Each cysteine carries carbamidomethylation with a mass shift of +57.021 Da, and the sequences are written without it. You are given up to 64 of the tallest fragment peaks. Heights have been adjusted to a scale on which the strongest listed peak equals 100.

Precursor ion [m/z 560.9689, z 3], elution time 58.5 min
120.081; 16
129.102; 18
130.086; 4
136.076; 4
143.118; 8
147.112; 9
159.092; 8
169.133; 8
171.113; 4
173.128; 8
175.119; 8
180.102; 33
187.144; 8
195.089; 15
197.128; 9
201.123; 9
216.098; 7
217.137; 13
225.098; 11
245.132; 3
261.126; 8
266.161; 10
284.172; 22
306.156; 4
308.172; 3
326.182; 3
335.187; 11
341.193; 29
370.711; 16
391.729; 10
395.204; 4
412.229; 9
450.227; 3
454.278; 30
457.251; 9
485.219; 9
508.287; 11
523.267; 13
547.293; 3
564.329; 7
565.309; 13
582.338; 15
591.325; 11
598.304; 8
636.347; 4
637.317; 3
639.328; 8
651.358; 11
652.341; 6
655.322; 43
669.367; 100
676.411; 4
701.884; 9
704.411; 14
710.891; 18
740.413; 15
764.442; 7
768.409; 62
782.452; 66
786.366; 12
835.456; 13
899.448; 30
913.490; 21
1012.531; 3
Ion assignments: 147.112 (y1 +K); 284.172 (y2 +H); 341.193 (y3 +G); 454.278 (y4 +L); 582.338 (y5 +Q); 669.367 (y6 +S); 335.187 (y6^2); 782.452 (y7 +L); 391.729 (y7^2); 913.490 (y8 +M); 457.251 (y8^2); 710.891 (y13^2); 261.126 (b2 +IM[+15.9949]); 485.219 (b4 +HS); 598.304 (b5 +L); 655.322 (b6 +G); 768.409 (b7 +L); 899.448 (b8 +M); 450.227 (b8^2); 1012.531 (b9 +L); 129.102 (y1-H2O); 130.086 (y1-NH3); 266.161 (y2-H2O); 565.309 (y5-NH3); 651.358 (y6-H2O); 652.341 (y6-NH3); 326.182 (y6-H2O^2); 764.442 (y7-H2O); 701.884 (y13-H2O^2); 197.128 (b2-CH4SO); 591.325 (b6-CH4SO); 637.317 (b6-H2O); 704.411 (b7-CH4SO); 740.413 (a7); 143.118 (internal LG-CO); 171.113 (internal LG); 173.128 (internal SL-CO); 195.089 (internal GH); 201.123 (internal SL); 216.098 (internal SQ); 217.137 (internal LM-CO); 225.098 (internal HS); 245.132 (internal LM); 308.172 (internal LGH); 395.204 (internal HSLG)
Putative IDs:
* IM[+15.9949]HSLGLMLSQLGHK (confidence 99%)
Mods: oxidation on M2
Elemental formula: C73H125N21O20S2
Theoretical neutral mass: 1679.8851 Da
Error: -0.1 ppm

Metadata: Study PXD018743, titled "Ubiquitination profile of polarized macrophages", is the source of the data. Sampled organism(s): Mus musculus. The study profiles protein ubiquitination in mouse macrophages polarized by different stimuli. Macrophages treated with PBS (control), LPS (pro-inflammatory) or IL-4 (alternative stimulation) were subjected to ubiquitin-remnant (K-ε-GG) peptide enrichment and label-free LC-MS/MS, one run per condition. Sample details: material: macrophages; treatment: interleukin-4; extract: K-ε-GG ubiquitin remnant peptide enrichment. The protease here was trypsin. Fragmentation was carried out by HCD, with Q Exactive as the instrument.